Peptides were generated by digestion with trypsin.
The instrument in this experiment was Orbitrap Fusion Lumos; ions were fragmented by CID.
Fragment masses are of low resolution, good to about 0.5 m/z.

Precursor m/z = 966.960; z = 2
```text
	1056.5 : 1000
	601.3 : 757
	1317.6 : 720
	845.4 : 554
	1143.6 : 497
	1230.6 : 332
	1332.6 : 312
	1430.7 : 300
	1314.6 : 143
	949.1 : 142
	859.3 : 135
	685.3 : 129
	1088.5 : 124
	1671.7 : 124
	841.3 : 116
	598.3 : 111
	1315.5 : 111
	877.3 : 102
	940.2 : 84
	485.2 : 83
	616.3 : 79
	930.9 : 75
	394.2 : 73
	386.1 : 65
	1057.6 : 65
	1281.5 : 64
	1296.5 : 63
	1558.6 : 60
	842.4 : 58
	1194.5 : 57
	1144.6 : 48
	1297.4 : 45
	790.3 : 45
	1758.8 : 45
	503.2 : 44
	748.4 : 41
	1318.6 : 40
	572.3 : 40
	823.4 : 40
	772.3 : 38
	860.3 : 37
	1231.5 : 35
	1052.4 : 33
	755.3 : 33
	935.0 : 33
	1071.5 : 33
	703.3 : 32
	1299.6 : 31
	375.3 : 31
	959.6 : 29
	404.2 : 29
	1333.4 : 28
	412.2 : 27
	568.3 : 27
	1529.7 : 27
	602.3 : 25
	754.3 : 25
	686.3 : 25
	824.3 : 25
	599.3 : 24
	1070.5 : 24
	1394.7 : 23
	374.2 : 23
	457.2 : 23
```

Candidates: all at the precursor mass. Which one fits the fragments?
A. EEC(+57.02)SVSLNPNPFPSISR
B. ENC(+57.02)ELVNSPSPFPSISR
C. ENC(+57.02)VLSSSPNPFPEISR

Option C.

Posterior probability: 99%
Peaks accounted for: y3 375.3 | b3-H2O 386.1 | b3 404.2 | b4-H2O 485.2 | b4 503.2 | y10²⁺ 572.3 | b5-H2O 598.3 | y5 601.3 | y5+i 602.3 | b5 616.3 | b6-H2O 685.3 | b6 703.3 | y6 748.4 | b7-H2O 772.3 | b7 790.3 | y7 845.4 | b8-H2O 859.3 | b8 877.3 | y8 959.6 | y9 1056.5 | y9+i 1057.6 | b10-H2O 1070.5 | b10-NH3 1071.5 | b10 1088.5 | y10 1143.6 | y10+i 1144.6 | y11 1230.6 | y11+i 1231.5 | y12-H2O 1299.6 | b12-H2O 1314.6 | y12 1317.6 | y12+i 1318.6 | b12 1332.6 | b12+i 1333.4 | y13 1430.7 | y14 1529.7 | b14 1558.6 | b15 1671.7 | b16 1758.8